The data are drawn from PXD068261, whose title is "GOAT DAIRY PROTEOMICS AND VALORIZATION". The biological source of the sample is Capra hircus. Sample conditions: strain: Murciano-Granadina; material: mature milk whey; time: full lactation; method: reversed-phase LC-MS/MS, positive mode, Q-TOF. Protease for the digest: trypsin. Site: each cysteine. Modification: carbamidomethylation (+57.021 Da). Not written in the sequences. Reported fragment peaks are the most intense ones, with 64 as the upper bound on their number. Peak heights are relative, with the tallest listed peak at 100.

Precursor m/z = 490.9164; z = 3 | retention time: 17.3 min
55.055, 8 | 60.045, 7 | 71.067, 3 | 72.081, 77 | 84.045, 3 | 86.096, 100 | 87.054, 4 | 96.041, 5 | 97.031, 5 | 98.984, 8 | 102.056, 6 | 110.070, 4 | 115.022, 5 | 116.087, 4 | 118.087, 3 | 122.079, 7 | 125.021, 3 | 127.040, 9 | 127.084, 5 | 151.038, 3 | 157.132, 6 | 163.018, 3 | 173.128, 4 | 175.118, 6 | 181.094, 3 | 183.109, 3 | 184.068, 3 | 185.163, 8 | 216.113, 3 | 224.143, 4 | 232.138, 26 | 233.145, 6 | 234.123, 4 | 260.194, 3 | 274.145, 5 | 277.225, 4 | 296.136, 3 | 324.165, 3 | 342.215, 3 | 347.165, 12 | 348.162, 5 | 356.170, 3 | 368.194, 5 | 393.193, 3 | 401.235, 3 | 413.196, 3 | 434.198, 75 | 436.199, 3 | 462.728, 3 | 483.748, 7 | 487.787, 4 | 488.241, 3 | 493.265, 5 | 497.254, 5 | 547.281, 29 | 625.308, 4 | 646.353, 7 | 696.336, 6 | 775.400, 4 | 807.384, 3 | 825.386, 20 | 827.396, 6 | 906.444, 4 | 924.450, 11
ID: GPGGVWAAEVISN[Deamidated]GR
Match confidence: almost certain
PTMs: deamidation on N13
Elemental formula: C64H99N19O21
Monoisotopic mass: 1469.7263 Da
Precursor mass error: +0.7 ppm
Backbone bonds with an ion: 9 of 14
Source protein: Serum amyloid A protein (LOC106503728, A0A452EX53)
Species: Capra hircus
Observed mass: 1469.727 Da
Order not shown by the fragments: G1-V5, W6-A7
Marked peaks: 60.05: Imm-S | 72.08: Imm-V | 84.05: Imm-E-H2O | 86.10: Imm-L/I | 102.06: Imm-E | 175.12: y1 | 232.14: y2 | 274.15: y5++ | 347.17: y3 | 368.19: b5 | 434.20: y4 | 547.28: y5 | 625.31: b7 | 646.35: y6 | 696.34: b8 | 775.40: y7 | 807.38: b9-H2O | 825.39: b9 | 906.44: b10-H2O | 924.45: b10